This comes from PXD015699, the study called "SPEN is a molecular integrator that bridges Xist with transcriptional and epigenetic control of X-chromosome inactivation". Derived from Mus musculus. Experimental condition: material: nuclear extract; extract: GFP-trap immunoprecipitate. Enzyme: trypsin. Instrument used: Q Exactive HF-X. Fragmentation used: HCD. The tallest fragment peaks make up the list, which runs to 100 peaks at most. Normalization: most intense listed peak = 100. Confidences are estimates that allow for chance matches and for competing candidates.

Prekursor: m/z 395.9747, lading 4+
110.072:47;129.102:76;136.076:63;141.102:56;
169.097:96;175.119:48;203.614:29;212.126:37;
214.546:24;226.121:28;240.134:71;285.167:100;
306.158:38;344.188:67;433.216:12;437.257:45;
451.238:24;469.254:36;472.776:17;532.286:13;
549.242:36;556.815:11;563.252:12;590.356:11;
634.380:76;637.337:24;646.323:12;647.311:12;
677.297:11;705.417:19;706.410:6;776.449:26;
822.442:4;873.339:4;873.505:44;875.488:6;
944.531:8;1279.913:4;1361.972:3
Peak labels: 634.380 (y5), 705.417 (y6 +A), 776.449 (y7 +A), 873.505 (y8 +P), 437.257 (y8++), 472.776 (y9++ +A), 556.815 (y11++ +PA), 285.167 (b2 +RQ), 469.254 (b4 +PS), 637.337 (b6 +PA), 129.102 (y1-H2O), 451.238 (b4-H2O), 226.121 (b4-H2O++), 141.102 (internal PA-CO), 169.097 (internal PA), 240.134 (internal PAA), 306.158 (internal APH), 110.072 (immonium H)
Leading candidate: RQPSPAAPAAPHRPK
How sure: 99%
Modifications: none
Calculated monoisotopic mass: 1579.8695 Da
Error: +0.1 ppm
Intensity explained: 66%
Cleavages seen: 7 of 14
Protein's organism: Mus musculus